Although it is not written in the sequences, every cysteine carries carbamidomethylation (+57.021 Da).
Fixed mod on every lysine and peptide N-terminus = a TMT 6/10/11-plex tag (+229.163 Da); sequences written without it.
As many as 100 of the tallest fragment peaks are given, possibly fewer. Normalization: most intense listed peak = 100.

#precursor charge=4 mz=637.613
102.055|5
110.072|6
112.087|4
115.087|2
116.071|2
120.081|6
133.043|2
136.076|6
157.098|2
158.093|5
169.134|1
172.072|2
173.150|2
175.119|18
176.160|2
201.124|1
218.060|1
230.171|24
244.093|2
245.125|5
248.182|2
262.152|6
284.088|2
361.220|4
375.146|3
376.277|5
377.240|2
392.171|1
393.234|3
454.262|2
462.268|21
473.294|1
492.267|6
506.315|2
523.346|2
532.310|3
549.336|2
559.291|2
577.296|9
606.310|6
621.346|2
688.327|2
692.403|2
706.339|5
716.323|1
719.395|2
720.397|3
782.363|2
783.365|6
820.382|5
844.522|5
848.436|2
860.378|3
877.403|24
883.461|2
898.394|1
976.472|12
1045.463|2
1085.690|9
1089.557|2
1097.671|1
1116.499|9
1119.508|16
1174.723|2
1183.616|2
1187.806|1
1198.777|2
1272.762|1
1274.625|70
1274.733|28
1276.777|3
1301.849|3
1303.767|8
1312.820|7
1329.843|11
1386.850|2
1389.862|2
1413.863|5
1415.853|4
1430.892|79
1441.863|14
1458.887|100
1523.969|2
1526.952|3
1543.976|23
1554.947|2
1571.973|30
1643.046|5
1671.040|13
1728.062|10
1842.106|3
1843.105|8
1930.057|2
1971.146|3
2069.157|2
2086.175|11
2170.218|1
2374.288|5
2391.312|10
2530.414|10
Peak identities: 175.119 y1, 262.152 y2, 361.220 y3, 462.268 y4, 577.296 y5, 706.339 y6, 820.382 y7, 877.403 y8, 976.472 y9, 1089.557 y10, 393.234 b1, 549.336 b2, 1329.843 b7, 1458.887 b8, 1571.973 b9, 1671.040 b10, 1728.062 b11, 1842.106 b12, 1971.146 b13, 2086.175 b14, 158.093 y1-NH3, 245.125 y2-NH3, 688.327 y6-H2O, 860.378 y8-NH3, 532.310 b2-NH3, 1085.690 b5-NH3, 1198.777 b6-NH3, 1312.820 b7-NH3, 1441.863 b8-NH3, 1554.947 b9-NH3, 2069.157 b14-NH3, 1301.849 a7, 1430.892 a8, 1543.976 a9, 1643.046 a10, 157.098 internal VG, 172.072 internal GN, 201.124 internal TV, 244.093 internal NE, 102.055 imm(E), 112.087 imm(R-NH3), 136.076 imm(Y), 230.171 intact tag
Peptide candidates:
1. YRPVKLNEIVGNEDTVSR: 99%
Modifications: only the fixed ones; Formula: C106[13C]8H189N29[15N]2O34; Share of listed intensity explained: 63%; Bond coverage: 13 of 17; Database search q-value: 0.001; Protein's organism: Homo sapiens; Measured neutral mass: 2546.423 Da; Order not fixed by the main ion series: P3-N7

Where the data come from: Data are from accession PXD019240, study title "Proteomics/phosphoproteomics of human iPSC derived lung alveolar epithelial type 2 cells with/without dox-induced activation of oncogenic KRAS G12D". The sample material stems from Homo sapiens. Sample details: strain: iPSC line with NKX2-1 GFP and SFTPC tdTomato reporters; material: iPSC-derived alveolar epithelial type 2 cells; genotype: doxycycline-inducible KRAS G12D in AAVS1; extract: whole proteome; tmt mix: doxycycline vs vehicle. Digest: trypsin. Source instrument: Q Exactive HF-X. Charge deconvolution was applied to those fragments whose charge was readable.